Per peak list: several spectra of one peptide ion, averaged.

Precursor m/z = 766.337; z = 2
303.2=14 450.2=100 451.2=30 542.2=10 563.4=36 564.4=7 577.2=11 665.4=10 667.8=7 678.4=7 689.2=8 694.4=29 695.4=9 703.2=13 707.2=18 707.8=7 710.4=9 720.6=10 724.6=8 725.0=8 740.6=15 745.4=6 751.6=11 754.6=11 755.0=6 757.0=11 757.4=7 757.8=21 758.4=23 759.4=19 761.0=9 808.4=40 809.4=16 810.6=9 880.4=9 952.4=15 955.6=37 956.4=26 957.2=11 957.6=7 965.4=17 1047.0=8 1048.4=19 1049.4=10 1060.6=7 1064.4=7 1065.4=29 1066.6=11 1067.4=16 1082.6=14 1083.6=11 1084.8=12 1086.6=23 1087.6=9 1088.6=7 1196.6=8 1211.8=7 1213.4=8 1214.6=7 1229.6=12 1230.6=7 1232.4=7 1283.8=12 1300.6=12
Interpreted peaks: 303.2: y3 +AGR, 450.2: y4 +F, 563.4: y5 +I, 694.4: y6 +M, 808.4: y7 +N, 955.6: y8 +F, 1086.6: y9 +M, 665.4: y11^2 +NE, 577.2: b5, 1082.6: b9, 1229.6: b10 +F, 1300.6: b11 +A, 707.2: b6-17, 952.4: b8-17, 1064.4: b9-18, 1065.4: b9-17, 757.4: p-18^2, 451.2: y4 M+1, 564.4: y5 M+1, 695.4: y6 M+1, 809.4: y7 M+1, 956.4: y8 M+1, 1066.6: b9-17 M+1, 1083.6: b9 M+1, 1087.6: y9 M+1, 1230.6: b10 M+1
Peptide: SDNEMFNMIFAGR
How sure: 99%
Close rivals: none found
Modifications: none
Molecular formula: C65H98N18O21S2

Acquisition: Origin (species): Danio rerio. Acquired with CID fragmentation. The fragment scans are low resolution (about ±0.5 m/z).